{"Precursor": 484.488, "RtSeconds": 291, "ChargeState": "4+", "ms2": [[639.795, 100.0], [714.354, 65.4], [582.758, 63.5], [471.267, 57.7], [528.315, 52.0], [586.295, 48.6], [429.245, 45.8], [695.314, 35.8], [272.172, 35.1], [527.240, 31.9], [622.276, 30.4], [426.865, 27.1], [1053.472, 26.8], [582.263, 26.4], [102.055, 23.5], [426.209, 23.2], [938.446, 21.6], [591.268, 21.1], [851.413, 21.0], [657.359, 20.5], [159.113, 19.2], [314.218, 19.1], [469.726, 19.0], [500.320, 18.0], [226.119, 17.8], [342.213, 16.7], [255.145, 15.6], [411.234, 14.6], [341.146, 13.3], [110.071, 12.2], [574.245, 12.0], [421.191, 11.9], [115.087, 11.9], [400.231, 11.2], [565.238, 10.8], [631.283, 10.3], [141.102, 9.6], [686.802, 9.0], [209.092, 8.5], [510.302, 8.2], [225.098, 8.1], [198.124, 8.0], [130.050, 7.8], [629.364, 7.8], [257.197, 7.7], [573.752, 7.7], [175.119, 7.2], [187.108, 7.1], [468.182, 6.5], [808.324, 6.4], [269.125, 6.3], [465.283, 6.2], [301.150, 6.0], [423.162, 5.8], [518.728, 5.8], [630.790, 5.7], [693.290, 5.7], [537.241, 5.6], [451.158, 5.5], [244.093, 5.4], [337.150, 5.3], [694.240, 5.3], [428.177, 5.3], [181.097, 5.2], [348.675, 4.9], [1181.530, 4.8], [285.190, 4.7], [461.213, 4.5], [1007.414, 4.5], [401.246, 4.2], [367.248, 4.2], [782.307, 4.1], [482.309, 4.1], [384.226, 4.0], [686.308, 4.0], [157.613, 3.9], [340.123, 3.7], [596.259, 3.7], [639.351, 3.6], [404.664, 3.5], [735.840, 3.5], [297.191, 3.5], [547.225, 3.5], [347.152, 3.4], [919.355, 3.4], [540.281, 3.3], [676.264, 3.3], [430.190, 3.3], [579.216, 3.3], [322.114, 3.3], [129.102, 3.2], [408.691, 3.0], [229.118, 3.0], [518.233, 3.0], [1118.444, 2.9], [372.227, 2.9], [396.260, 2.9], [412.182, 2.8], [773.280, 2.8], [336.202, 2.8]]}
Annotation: 175.119 -> y1 +R; 272.172 -> y2 +P; 400.231 -> y3 +Q; 471.267 -> y4 +A; 586.295 -> y5 +D; 714.354 -> y6 +Q; 851.413 -> y7 +H; 426.209 -> y7^2; 938.446 -> y8 +S; 469.726 -> y8^2; 1053.472 -> y9 +D; 527.240 -> y9^2; 1181.530 -> y10 +Q; 591.268 -> y10^2; 639.795 -> y11^2 +P; 426.865 -> y11^3; 342.213 -> b2 +K(gg)V; 429.245 -> b3 +S; 528.315 -> b4 +V; 657.359 -> b5 +E; 255.145 -> y2-NH3; 348.675 -> y6-H2O^2; 461.213 -> y8-NH3^2; 518.233 -> y9-H2O^2; 518.728 -> y9-NH3^2; 582.263 -> y10-H2O^2; 582.758 -> y10-NH3^2; 630.790 -> y11-H2O^2; 631.283 -> y11-NH3^2; 695.314 -> y12-H2O^2; 411.234 -> b3-H2O; 510.302 -> b4-H2O; 639.351 -> b5-H2O; 314.218 -> a2; 500.320 -> a4; 629.364 -> a5; 159.113 -> int(VS-CO); 187.108 -> int(VS); 198.124 -> int(PQ-CO); 225.098 -> int(SH); 226.119 -> int(PQ); 229.118 -> int(VE); 244.093 -> int(QD); 322.114 -> int(DSH-H2O); 340.123 -> int(DSH); 341.146 -> int(PQD); 412.182 -> int(DAQP); 428.177 -> int(PQDS); 468.182 -> int(QDSH); 565.238 -> int(PQDSH); 102.055 -> immonium E; 110.071 -> immonium H
What it could be:
* K(gg)VSVEPQDSHQDAQPR: 0.99
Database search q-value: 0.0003
Organism: Mus musculus
Precursor neutral mass: 1933.923 Da

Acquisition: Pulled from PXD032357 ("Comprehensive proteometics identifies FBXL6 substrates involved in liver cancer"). The material is from Mus musculus. The protease used was trypsin. How were the spectra acquired? On Orbitrap Fusion, using HCD.